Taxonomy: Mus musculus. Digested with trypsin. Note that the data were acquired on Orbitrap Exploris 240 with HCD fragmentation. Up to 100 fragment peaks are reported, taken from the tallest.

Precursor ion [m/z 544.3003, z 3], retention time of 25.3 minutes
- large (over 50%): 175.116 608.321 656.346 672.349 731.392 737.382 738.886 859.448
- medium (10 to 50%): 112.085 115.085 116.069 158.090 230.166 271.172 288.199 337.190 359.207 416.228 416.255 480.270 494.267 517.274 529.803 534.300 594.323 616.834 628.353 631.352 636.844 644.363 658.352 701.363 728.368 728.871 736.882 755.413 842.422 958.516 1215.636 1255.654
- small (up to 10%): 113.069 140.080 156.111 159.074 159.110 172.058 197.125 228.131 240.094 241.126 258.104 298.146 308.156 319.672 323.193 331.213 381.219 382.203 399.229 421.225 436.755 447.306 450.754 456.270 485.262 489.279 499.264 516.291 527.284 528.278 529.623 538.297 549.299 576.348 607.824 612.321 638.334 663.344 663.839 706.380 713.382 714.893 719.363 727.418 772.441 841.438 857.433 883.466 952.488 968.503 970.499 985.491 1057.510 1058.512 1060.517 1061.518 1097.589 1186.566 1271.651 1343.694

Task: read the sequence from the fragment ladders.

The neutral mass of the precursor (m/z 544.3003, 3+) is 1629.879 Da.

Start at 19.018 (water plus a proton) and follow the y series from the C-terminus:
y1 175.116: +156.098 = R
y2 288.199: +113.083 = L/I
y3 416.255: +128.056 = Q
y5 644.363: +228.108 = a gap that could be D + L/I, or E + V, or M + P
y6 731.392: +87.029 = S
y7 859.448: +128.056 = Q
y8 958.516: +99.068 = V
Spacing between the final y ion and MH+: 672.37 = a gap of unknown composition

For the b series, read from the N-terminus and start from a proton (1.007):
b1 359.207: +358.200 = E with the terminal +229.16
b2 416.228: +57.021 = G
b3 517.274: +101.046 = T
b5 772.441: +255.167 = a gap that could be R + V
b 1215.636: +443.195 = a gap of unknown composition
b 1343.694: +128.058 = Q
MH+ - H2O - last b ion: 269.18 = a gap that could be L/I + R

From b 517.274, y 958.516 and the neutral mass: 156.10 = R

The steps fix [TMT6plex]-EGTRVQS[228.108 Da]QLR, where a mass stands for residues that they leave open. Any L could be I.

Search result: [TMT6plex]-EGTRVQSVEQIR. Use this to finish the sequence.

VE weighs 228.111, for the gap of 228.108.
Its calculated mass is 1629.900 Da, and the precursor gives 1629.879.

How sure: confident
Fragment matches: 175.116 [y1]; 288.199 [y2]; 416.255 [y3]; 644.363 [y5]; 731.392 [y6]; 859.448 [y7]; 958.516 [y8]; 636.844 [y11(2+)]; 359.207 [b1]; 416.228 [b2]; 517.274 [b3]; 337.190 [b4(2+)]; 772.441 [b5]; 450.754 [b6(2+)]; 494.267 [b7(2+)]; 1215.636 [b9]; 608.321 [b9(2+)]; 1343.694 [b10]; 672.349 [b10(2+)]; 158.090 [y1-17]; 271.172 [y2-17]; 399.229 [y3-17]; 527.284 [y4-18]; 713.382 [y6-18]; 841.438 [y7-18]; 842.422 [y7-17]; 421.225 [y7-18(2+)]; 1097.589 [y9-17]; 549.299 [y9-17(2+)]; 1255.654 [y11-17]; 499.264 [b3-18]; 656.346 [b4-17]; 755.413 [b5-17]; 883.466 [b6-17]; 970.499 [b7-17]; 485.262 [b7-18(2+)]; 663.344 [b10-18(2+)]; 663.839 [b10-17(2+)]; 331.213 [a1]; 489.279 [a3]; 538.297 [precursor-18(3+)]; 159.074 [int(GT)]; 228.131 [int(VQ)]; 240.094 [int(EQ-18)]; 258.104 [int(EQ)]; 112.085 [imm. R-17]; 230.166 [cleaved tag]